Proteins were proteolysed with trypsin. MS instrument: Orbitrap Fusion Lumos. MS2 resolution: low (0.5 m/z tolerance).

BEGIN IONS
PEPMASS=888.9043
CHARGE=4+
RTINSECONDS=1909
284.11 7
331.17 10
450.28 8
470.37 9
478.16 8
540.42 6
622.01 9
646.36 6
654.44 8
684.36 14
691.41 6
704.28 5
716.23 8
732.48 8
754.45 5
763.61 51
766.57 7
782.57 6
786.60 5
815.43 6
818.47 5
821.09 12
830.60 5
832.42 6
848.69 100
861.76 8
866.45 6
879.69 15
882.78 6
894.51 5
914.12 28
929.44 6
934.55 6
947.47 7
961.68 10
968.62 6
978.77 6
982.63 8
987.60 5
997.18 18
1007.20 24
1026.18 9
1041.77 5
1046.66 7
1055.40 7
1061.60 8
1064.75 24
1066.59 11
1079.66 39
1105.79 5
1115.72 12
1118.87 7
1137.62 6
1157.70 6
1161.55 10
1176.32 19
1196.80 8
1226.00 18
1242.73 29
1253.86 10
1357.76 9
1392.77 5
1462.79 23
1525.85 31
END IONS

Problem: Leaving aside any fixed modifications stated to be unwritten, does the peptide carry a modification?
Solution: Modifications to report: none.

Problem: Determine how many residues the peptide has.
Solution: The peptide is 32 residues long.

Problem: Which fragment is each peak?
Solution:
- 331.17: b3
- 450.28: a4
- 478.16: b4
- 540.42: y9^2
- 622.01: y10^2
- 646.36: b6
- 654.44: y5
- 763.61: y13^2
- 782.57: y6
- 815.43: b8-NH3
- 821.09: y14^2
- 832.42: b8
- 914.12: y16^2
- 929.44: b9-H2O
- 947.47: b9
- 978.77: y17^2
- 982.63: y8
- 1007.20: y18^2
- 1026.18: y28^3
- 1046.66: b10
- 1061.60: y9-H2O
- 1064.75: y19^2
- 1079.66: y9
- 1161.55: b11
- 1196.80: y21^2
- 1242.73: y10
- 1253.86: y22^2
- 1357.76: y11
- 1525.85: y13

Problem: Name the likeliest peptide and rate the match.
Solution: TDNFPASVDVDYTDGEGEDPADYPSLQHKIEK
P(correct): 0.99
Close rivals: -

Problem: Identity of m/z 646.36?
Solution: Assignment for m/z 646.36: b6, i.e. the first 6 residues (TDNFPA), charge 1+.

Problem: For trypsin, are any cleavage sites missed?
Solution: Number missed: 1, directly after K29.